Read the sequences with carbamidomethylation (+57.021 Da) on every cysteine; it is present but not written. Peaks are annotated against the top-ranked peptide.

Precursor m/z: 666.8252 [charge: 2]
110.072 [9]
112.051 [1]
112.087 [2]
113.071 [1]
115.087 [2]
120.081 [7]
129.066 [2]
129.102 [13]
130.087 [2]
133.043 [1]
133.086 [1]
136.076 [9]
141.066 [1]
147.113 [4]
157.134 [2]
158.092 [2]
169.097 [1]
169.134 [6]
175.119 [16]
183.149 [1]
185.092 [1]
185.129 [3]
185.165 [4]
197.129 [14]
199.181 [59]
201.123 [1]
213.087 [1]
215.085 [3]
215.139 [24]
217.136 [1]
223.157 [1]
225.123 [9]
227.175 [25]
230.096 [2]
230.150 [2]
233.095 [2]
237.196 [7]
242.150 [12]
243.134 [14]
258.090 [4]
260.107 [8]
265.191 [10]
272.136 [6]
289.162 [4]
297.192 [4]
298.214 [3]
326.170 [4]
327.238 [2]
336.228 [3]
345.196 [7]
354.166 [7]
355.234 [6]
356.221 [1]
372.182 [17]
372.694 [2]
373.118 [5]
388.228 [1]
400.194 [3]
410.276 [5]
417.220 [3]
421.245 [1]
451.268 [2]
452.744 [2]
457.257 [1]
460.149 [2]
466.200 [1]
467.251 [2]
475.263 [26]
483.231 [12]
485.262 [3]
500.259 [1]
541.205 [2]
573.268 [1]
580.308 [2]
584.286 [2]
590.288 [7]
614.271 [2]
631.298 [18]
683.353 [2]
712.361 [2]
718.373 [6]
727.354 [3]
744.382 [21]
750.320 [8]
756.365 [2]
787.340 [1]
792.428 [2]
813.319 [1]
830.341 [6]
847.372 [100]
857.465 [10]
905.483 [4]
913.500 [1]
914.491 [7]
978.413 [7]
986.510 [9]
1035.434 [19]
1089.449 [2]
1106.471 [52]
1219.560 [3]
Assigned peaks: 175.12 y(1) | 289.16 y(2) | 388.23 y(3) | 475.26 y(4) | 590.29 y(5) | 750.32 y(6) | 847.37 y(7) | 978.41 y(8) | 1035.43 y(9) | 1106.47 y(10) | 1219.56 y(11) | 227.18 b(2) | 298.21 b(3) | 355.23 b(4) | 158.09 y(1)-NH3 | 272.14 y(2)-NH3 | 457.26 y(4)-H2O | 573.27 y(5)-NH3 | 830.34 y(7)-NH3 | 1089.45 y(10)-NH3 | 199.18 a(2) | 327.24 a(4) | 129.07 internal AG | 157.13 internal IA-CO | 185.13 internal IA | 230.10 internal PC-CO | 242.15 internal IAG | 258.09 internal PC | 260.11 internal AGM | 373.12 internal PCD | 460.15 internal PCDS | 112.09 imm R-NH3 | 133.04 imm C(cam)
Likeliest peptide: IIAGMPCDSVNR
Certainty: secure, 99%
Modified residues: only the fixed ones | Molecular formula: C54H93N17O18S2 | Error: +2.4 ppm | Matched intensity: 55% | Bond coverage: 11 of 11 | Neutral mass: 1331.636 Da | Order not shown by the fragments: none

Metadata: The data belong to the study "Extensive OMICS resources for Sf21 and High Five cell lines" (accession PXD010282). The study's record names Spodoptera frugiperda and Trichoplusia ni. Digested with trypsin. These are deconvoluted peaks, so an ion of higher charge, the precursor included, can appear at its 1+ m/z.